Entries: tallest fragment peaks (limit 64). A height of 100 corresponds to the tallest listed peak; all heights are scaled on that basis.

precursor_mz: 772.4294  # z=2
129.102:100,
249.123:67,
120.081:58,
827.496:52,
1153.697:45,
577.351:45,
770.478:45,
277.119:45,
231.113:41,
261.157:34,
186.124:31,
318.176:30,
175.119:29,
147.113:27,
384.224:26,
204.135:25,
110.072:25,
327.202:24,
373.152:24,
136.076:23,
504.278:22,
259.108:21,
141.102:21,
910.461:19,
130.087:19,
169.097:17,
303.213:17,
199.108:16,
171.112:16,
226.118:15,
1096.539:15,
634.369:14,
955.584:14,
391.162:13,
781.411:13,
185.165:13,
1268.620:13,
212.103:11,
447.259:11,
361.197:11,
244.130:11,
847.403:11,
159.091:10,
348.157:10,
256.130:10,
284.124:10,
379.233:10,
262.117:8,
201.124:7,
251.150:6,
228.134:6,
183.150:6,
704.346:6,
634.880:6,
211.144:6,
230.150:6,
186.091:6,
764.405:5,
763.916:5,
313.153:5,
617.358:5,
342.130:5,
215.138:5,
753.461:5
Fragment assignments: y1 147.113, y2 261.157, y4 447.259, y7 770.478, y10 1153.697, y10++ 577.351, y11++ 634.369, b2 277.119, b3 391.162, y1-H2O 129.102, y1-NH3 130.087, y2-NH3 244.130, b2-H2O 259.108, b3-H2O 373.152, a2 249.123, parent-NH3++ 763.916, int(NPT) 313.153, int(PTK(cam)) 384.224, Imm-F 120.081
Call: EFNPTK(cam)PLLSVNK, speculative, 35%
Measured neutral mass: 1542.844 Da

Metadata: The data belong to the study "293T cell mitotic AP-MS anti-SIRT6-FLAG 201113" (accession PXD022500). Sample: Homo sapiens. Recorded for this sample: strain: HEK293T; material: cells; treatment: paclitaxel (mitotic arrest); time: mitosis; medium: DMEM with 10% fetal bovine serum; extract: anti-FLAG immunoprecipitation, in-gel digest. Digest: trypsin. Recorded with HCD fragmentation (instrument: Q Exactive HF).